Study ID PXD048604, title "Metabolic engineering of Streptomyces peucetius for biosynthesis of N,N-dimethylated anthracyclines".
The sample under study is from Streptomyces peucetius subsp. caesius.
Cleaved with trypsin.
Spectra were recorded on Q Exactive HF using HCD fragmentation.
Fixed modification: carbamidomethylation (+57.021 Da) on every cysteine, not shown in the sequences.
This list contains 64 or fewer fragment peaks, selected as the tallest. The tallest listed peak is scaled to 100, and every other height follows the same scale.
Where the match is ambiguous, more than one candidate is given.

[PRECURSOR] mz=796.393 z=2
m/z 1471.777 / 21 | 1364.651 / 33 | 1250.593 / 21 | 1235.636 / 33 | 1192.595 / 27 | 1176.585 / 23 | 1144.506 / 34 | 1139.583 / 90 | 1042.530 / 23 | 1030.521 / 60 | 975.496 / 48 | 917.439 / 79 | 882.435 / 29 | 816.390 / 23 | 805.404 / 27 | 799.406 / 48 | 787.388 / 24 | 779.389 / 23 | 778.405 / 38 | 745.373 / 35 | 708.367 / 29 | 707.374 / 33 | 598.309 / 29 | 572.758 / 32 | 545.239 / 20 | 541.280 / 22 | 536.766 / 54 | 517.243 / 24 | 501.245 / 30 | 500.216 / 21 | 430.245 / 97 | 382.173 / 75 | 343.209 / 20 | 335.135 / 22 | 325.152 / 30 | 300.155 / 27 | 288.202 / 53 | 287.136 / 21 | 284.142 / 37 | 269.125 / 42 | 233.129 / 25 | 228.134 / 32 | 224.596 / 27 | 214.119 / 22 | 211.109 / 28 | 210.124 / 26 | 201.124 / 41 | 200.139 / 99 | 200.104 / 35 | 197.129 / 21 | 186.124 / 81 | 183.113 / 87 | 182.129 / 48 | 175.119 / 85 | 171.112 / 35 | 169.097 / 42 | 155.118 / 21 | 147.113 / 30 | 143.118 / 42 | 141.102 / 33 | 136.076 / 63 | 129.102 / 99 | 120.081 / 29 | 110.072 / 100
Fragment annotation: y1 147.113, y3 430.245, y6 816.390, y7 917.439, y8 1030.521, y11 1364.651, b2 228.134, y1-H2O 129.102, y4-H2O 541.280, b2-H2O 210.124, b2-NH3 211.109, b3-NH3 325.152, b4-NH3 382.173, b5-NH3 545.239, a2 200.139, p-H2O²⁺ 787.388, internal NGY 335.135, imm. Y 136.076
Proposed sequence: QVNGYITEQEPWK
Reliability: 99%
Close rivals: none
Mods: none
Formula: C72H106N18O23
Monoisotopic mass: 1590.7678 Da
Matched intensity: 33%
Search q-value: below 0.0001
Source protein: Methionine--tRNA ligase (metG, A0ABY6I8N3)
Location: 432-444
Taxon: Streptomyces peucetius
Precursor neutral mass: 1590.771 Da
Residues whose order the peaks leave open: Q1-V2, N3-Y5, E8-E10, P11-W12